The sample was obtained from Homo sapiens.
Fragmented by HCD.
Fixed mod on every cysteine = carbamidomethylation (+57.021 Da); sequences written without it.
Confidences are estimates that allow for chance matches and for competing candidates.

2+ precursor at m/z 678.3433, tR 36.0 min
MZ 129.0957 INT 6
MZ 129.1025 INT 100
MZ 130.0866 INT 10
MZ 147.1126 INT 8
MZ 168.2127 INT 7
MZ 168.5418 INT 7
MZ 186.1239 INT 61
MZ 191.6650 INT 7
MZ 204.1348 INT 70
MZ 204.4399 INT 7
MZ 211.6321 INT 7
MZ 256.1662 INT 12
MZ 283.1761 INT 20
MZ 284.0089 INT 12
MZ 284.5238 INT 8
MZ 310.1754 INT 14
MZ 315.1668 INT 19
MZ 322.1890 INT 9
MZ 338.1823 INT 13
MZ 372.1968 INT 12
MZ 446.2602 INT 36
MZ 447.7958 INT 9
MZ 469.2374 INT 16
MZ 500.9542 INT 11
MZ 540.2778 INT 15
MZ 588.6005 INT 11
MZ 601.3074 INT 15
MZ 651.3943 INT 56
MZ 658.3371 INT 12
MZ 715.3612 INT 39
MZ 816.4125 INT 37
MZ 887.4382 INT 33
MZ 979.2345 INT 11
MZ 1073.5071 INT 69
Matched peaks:
129.1025,y1-H2O+
130.0866,y1-NH3+
147.1126,y1+
186.1239,y2-H2O+
204.1348,y2+
283.1761,b3+
315.1668,y3-H2O+
322.1890,b4-H2O+
446.2602,y4+
469.2374,b5+
540.2778,b6+
601.3074,y12++
658.3371,y6+
715.3612,y7+
816.4125,y8+
887.4382,y9+
1073.5071,y11+
Best hit: PGKGEATGPDLEGK (confident)
Monoisotopic mass: 1354.6729 Da | Error: -0.6 ppm | Share of listed intensity explained: 73% | Protein match: Matrix extracellular phosphoglycoprotein (MEPE, Q9NQ76) | Position in protein: 266-279 | Taxon: Homo sapiens | Precursor neutral mass: 1354.672 Da